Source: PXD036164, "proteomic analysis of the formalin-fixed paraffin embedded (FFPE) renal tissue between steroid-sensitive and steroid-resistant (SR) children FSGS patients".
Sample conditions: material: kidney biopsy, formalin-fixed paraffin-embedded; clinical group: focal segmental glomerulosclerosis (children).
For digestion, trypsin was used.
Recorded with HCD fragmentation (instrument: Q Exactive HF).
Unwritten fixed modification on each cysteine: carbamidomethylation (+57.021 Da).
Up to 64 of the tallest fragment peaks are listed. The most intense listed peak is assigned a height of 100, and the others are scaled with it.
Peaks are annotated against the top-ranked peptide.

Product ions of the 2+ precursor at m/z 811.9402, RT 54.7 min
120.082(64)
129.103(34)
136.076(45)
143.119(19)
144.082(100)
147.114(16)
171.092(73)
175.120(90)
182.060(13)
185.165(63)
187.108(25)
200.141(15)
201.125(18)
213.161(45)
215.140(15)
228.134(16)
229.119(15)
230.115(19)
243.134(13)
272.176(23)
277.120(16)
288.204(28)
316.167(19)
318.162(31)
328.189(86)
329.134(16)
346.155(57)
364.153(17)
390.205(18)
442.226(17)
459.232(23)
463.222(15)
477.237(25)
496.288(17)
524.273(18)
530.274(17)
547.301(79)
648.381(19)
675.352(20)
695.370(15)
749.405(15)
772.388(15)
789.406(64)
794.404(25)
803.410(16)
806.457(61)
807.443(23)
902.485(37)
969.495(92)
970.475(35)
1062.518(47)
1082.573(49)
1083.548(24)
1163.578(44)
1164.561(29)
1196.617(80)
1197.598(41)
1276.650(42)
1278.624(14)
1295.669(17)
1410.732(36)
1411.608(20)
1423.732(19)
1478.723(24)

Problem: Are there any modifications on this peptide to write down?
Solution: Yes. Modification list: dioxidation on M7.

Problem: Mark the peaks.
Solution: 175.120 = y1 | 288.204 = y2 | 648.381 = y5 | 806.457 = y7 | 969.495 = y8 | 1082.573 = y9 | 1196.617 = y10 | 1295.669 = y11 | 1410.732 = y12 | 213.161 = b2 | 328.189 = b3 | 524.273 = b5-NH3 | 185.165 = a2 | 120.082 = imm F

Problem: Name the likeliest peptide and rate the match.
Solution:
1) VLDVNLM[+31.9898]GTFNVIR [probable, 90%]

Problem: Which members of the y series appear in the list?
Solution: y1, y2, y5, y7, y8, y9, y10, y11 and y12.